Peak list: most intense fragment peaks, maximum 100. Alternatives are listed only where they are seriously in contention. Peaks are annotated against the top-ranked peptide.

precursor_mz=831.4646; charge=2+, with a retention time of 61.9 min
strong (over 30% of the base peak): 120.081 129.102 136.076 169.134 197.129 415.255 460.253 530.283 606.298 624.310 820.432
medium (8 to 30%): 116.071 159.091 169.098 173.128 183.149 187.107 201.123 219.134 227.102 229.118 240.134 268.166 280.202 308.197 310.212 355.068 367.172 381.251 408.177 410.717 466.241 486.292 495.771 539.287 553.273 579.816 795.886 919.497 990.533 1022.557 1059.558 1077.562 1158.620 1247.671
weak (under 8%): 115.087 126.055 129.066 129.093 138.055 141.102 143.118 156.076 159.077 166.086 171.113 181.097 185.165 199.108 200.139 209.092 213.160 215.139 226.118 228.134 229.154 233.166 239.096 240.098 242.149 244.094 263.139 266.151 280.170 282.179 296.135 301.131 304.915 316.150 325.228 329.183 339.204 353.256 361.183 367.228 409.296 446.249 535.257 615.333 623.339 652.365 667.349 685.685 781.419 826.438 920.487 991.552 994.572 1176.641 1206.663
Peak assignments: 159.077 [b2] | 201.123 [y2-H2O] | 219.134 [y2] | 268.166 [int. APV] | 296.135 [b3] | 310.212 [int. PVI] | 329.183 [int. AVSA] | 367.172 [b4] | 381.251 [int. APVI] | 410.717 [b9^2+] | 415.255 [y4] | 460.253 [b10^2+] | 466.241 [b5] | 486.292 [y5] | 495.771 [b11^2+] | 530.283 [b12-H2O^2+] | 535.257 [b6-H2O] | 539.287 [b12^2+] | 553.273 [b6] | 579.816 [b13-H2O^2+] | 606.298 [b7-H2O] | 615.333 [b14-H2O^2+] | 624.310 [b7] | 820.432 [b9] | 919.497 [b10] | 990.533 [b11] | 1059.558 [b12-H2O] | 1077.562 [b12] | 1158.620 [b13-H2O] | 1176.641 [b13] | 1247.671 [b14]
Putative peptide: SAHAVSAPVVASVAPVIS
Chance of being right: 0.99
Mass error: -0.1 ppm
Bond coverage: 13 of 17
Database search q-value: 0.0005
Measured neutral mass: 1660.915 Da
Order taken from the database: S1-A2, P8-V9, P15-V16, I17-S18

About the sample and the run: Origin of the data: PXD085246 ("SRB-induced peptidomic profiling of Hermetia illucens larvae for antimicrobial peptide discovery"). organism=Hermetia illucens. The sample: material: whole larvae; time: fifth-instar larvae, 24 h after challenge; treatment: untreated control; extract: 8 M urea lysate, ultrafiltration filtrate (peptides). The workflow contained no protease digestion step. Instrument: Q Exactive HF-X; fragmentation: HCD.